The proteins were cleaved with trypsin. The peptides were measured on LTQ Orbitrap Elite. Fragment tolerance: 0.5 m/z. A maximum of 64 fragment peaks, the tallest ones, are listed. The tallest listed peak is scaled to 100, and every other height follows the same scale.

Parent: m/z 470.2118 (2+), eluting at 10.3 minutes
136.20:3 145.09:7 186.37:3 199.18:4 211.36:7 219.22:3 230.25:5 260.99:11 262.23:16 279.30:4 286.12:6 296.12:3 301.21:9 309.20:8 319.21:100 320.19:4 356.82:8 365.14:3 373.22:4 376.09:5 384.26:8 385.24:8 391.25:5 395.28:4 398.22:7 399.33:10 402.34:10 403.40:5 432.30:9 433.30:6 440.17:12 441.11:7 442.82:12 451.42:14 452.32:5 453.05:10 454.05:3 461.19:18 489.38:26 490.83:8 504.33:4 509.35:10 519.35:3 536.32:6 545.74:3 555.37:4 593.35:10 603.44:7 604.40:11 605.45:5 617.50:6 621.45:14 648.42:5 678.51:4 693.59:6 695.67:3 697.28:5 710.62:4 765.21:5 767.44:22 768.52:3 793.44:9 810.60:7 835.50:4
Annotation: 262.23 y2 +SR, 319.21 y3 +G, 432.30 y4 +I, 489.38 y5 +G, 604.40 y6 +D, 767.44 y7 +Y, 384.26 y7^2+, 621.45 b6, 301.21 y3-H2O, 145.09 a2, 593.35 a6, 461.19 parent-H2O^2+, 136.20 immonium Y, 605.45 y6 isotope, 768.52 y7 isotope
Ranked matches:
#1 GDYDGIGSR, 99%
Formula: C38H58N12O16; Precursor error: -0.3 ppm; Intensity explained: 47%; Stretches of unproven order: G1-D2, S8-R9